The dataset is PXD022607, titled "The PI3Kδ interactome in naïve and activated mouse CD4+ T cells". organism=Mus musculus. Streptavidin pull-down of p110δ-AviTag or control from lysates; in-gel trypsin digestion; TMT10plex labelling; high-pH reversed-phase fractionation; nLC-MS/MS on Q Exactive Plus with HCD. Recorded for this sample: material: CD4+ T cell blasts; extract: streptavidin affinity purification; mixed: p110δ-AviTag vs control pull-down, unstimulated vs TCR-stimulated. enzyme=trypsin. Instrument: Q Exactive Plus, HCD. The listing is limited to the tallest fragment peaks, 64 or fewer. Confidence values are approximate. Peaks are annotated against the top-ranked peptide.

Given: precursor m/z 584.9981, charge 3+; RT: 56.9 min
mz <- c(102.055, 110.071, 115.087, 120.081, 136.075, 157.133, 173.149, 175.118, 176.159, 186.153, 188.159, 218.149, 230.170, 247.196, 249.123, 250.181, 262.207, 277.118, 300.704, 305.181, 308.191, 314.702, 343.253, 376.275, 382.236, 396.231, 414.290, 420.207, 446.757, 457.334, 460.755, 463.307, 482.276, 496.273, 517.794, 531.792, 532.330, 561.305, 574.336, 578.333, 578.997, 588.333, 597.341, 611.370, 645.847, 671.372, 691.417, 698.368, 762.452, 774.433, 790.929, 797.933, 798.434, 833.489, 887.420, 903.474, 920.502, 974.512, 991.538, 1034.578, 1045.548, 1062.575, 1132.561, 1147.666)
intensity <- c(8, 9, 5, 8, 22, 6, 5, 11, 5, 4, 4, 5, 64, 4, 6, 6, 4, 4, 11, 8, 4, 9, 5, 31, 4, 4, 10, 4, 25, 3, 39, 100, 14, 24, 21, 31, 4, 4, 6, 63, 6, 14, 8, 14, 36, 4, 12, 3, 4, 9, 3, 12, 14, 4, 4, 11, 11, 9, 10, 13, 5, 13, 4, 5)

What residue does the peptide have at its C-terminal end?
Lysine [K].

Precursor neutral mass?
1751.972 Da, which is the difference m/z − 1.00728 multiplied by 3.

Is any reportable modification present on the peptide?
Yes, modified as follows: a TMT 6/10/11-plex tag on the N-terminus, deamidation on N9 and a TMT 6/10/11-plex tag on K11.

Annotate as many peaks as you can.
376.28 y1 +K(tmt); 463.31 y2 +S; 578.33 y3 +N(deam); 691.42 y4 +L; 762.45 y5 +A; 833.49 y6 +A; 343.25 b1 +(tmt)-L; 250.18 b2++ +R; 314.70 b3++ +E; 396.23 b4++ +Y; 920.50 b5 +E; 460.76 b5++; 991.54 b6 +A; 496.27 b6++; 1062.58 b7 +A; 531.79 b7++; 588.33 b8++ +L; 645.85 b9++ +N(deam); 561.31 y3-NH3; 611.37 b3-NH3; 774.43 b4-NH3; 903.47 b5-NH3; 974.51 b6-NH3; 1045.55 b7-NH3; 1034.58 a7; 579.00 p-H2O+++; 102.06 E immonium; 136.08 Y immonium; 230.17 intact tag

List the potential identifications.
(tmt)-LREYEAALN(deam)SK(tmt) (prob. 0.99)

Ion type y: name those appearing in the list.
y1, y2, y3, y4, y5 and y6.

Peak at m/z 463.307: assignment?
The peak at m/z 463.307 is assigned to y2, which represents the last 2 residues (SK), charge 1+.